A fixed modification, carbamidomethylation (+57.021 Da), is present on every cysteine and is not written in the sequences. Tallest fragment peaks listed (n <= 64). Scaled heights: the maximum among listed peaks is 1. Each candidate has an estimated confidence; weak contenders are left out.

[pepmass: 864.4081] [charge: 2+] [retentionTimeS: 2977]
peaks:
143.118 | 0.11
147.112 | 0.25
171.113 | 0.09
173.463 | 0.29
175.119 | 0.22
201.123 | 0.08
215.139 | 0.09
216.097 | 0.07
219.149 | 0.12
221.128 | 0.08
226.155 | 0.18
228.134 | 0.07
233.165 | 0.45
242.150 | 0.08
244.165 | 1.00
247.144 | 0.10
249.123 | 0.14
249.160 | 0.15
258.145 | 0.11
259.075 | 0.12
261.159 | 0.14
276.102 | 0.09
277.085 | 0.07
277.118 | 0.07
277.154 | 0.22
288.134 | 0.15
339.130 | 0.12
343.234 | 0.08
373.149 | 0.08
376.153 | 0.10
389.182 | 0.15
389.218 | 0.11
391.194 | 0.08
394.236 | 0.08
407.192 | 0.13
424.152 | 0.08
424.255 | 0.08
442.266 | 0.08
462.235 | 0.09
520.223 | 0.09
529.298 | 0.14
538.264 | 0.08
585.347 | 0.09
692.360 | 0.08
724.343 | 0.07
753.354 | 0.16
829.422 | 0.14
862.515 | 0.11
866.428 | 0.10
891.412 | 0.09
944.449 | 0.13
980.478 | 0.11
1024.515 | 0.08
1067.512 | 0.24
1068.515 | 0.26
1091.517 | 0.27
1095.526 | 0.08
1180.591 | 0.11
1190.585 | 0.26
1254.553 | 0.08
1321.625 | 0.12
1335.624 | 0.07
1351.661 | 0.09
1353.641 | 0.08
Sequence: GTFTMVFDHYSPTPK
Posterior probability: 0.99
Precursor mass error: -0.5 ppm | Explained intensity: 37% | Neutral mass: 1726.802 Da
Peaks accounted for: 147.112 y1; 244.165 y2; 442.266 y4; 529.298 y5; 692.360 y6; 829.422 y7; 944.449 y8; 1091.517 y9; 1190.585 y10; 1321.625 y11; 407.192 b4; 226.155 y2-H2O; 424.255 y4-H2O; 288.134 b3-H2O; 389.182 b4-H2O; 520.223 b5-H2O

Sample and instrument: The peptides come from proteins digested with trypsin. Fragmentation was carried out by HCD, with Orbitrap Fusion as the instrument.